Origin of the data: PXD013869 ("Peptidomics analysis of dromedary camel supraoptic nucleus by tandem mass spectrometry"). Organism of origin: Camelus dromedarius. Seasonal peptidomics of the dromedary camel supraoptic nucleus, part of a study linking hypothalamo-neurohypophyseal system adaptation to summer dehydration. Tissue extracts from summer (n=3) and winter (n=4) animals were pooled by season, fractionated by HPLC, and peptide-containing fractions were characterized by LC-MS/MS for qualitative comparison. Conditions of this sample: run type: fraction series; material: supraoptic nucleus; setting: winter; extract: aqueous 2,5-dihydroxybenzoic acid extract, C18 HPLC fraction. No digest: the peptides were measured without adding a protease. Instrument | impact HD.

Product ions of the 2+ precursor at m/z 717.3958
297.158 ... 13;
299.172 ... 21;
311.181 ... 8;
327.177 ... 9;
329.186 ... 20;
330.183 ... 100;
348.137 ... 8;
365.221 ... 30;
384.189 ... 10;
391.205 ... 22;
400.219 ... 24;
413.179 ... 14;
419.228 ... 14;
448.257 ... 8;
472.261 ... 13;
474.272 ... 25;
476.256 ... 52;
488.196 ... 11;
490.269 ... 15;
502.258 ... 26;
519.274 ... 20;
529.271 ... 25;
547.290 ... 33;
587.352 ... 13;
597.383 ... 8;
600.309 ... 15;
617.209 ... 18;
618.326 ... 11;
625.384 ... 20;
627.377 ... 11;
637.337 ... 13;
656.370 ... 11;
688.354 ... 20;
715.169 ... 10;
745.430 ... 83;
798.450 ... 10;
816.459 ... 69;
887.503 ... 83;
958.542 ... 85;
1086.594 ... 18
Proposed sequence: FTVQAAAGTLREVA, 0.99
Molecular formula: C63H104N18O20 | Error: +6.7 ppm | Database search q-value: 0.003 | Organism: Camelus dromedarius
Labelled peaks:
internal-VQA 299.172
internal-TVQ 329.186
b3-18 330.183
y8-17(2+) 400.219
a4 448.257
y4 474.272
b4 476.256
b5-18 529.271
b5 547.290
y5 587.352
b6-18 600.309
b6 618.326
y7 745.430
y8-18 798.450
y8 816.459
y9 887.503
y10 958.542
y11 1086.594